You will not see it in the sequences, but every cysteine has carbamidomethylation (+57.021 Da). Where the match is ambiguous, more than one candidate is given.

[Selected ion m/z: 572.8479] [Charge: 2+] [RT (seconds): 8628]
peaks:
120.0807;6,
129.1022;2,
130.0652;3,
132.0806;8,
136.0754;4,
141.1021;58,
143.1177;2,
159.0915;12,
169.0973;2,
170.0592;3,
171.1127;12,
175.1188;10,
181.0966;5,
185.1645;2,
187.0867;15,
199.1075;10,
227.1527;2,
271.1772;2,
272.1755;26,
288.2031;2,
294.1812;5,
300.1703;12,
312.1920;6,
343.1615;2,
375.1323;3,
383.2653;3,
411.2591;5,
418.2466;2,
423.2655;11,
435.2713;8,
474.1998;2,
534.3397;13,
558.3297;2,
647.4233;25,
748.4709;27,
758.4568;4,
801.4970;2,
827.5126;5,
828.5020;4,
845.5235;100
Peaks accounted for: 175.12 -> y1 +R, 288.20 -> y2 +L, 435.27 -> y3 +F, 534.34 -> y4 +V, 647.42 -> y5 +L, 748.47 -> y6 +T, 845.52 -> y7 +P, 423.27 -> y7^2, 300.17 -> b2 +LW, 271.18 -> y2-NH3, 418.25 -> y3-NH3, 827.51 -> y7-H2O, 828.50 -> y7-NH3, 272.18 -> a2, 171.11 -> int(PT-CO), 181.10 -> int(PT-H2O), 199.11 -> int(PT), 294.18 -> int(PTL-H2O), 312.19 -> int(PTL), 411.26 -> int(PTLV), 558.33 -> int(PTLVF), 120.08 -> immonium F, 159.09 -> immonium W
Candidate sequences:
1. LWPTLVFLR - 98%
Modified residues: none | Elemental formula: C58H89N13O11 | Calculated mass: 1143.6805 Da | Error: +0.7 ppm | Intensity explained: 73% | Bond coverage: 7 of 8 | Protein: Thiol-disulfide isomerase/thioredoxin (Rmet_4923, Q1LDJ1) | Residues the ladder does not order: L1-W2

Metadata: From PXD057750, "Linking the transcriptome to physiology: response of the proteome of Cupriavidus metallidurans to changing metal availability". Biological source: Cupriavidus metallidurans CH34. The sample: medium: Tris-buffered mineral salt medium with sodium gluconate. Proteins were digested with trypsin. Instrument: Orbitrap Exploris 480, HCD.